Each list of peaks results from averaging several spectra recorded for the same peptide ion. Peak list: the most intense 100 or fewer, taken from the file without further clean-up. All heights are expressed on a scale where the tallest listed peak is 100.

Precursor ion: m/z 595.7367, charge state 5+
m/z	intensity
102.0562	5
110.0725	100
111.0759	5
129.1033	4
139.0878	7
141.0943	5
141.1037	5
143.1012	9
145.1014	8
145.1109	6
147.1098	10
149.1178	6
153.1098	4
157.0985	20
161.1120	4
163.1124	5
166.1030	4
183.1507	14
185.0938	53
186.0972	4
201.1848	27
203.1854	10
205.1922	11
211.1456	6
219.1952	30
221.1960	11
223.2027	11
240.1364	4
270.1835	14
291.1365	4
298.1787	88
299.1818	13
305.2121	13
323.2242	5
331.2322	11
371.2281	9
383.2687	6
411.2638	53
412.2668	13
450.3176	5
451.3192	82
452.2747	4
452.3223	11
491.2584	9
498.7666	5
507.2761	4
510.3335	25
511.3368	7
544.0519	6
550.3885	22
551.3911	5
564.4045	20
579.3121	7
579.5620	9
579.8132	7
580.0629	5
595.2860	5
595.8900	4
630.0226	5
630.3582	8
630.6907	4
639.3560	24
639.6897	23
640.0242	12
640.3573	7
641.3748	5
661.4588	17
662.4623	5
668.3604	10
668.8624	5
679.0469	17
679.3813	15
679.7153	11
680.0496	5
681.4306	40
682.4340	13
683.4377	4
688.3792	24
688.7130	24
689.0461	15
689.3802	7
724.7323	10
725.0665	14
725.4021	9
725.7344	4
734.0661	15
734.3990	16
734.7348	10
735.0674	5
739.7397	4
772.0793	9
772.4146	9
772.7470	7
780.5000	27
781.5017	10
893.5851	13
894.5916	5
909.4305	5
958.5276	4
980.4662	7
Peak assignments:
m/z 102.0562: imm(E)
m/z 110.0725: imm(H)
m/z 111.0759: imm(H) iso1
m/z 305.2121: intact tag
m/z 331.2322: y3^2
m/z 451.3192: y1
m/z 452.3223: y1 iso1
m/z 498.7666: b5^2
m/z 564.4045: y2
m/z 639.3560: b13^3
m/z 639.6897: b13^3 iso1
m/z 640.0242: b13^3 iso2
m/z 640.3573: b13^3 iso3
m/z 661.4588: y3
m/z 662.4623: y3 iso1
m/z 668.3604: b8^2
m/z 668.8624: b8^2 iso1
m/z 688.3792: b14^3
m/z 688.7130: b14^3 iso1
m/z 689.0461: b14^3 iso2
m/z 689.3802: b14^3 iso3
m/z 734.0661: b15^3
m/z 734.3990: b15^3 iso1
m/z 734.7348: b15^3 iso2
m/z 735.0674: b15^3 iso3
m/z 772.0793: b16^3
m/z 772.4146: b16^3 iso1
m/z 772.7470: b16^3 iso2
m/z 958.5276: b13^2
Best match: [+304.2054]-FIC[+57.0215]DRPLEVRPVEFHNPLK[+304.2054] - very high
Formula: C122[13C]14H216N36[15N]2O34S
Calculated mass: 2973.6472 Da
Share of listed intensity explained: 37%
Taxon: Escherichia coli

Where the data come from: The analysed material came from Escherichia coli. Precursors were fragmented using HCD.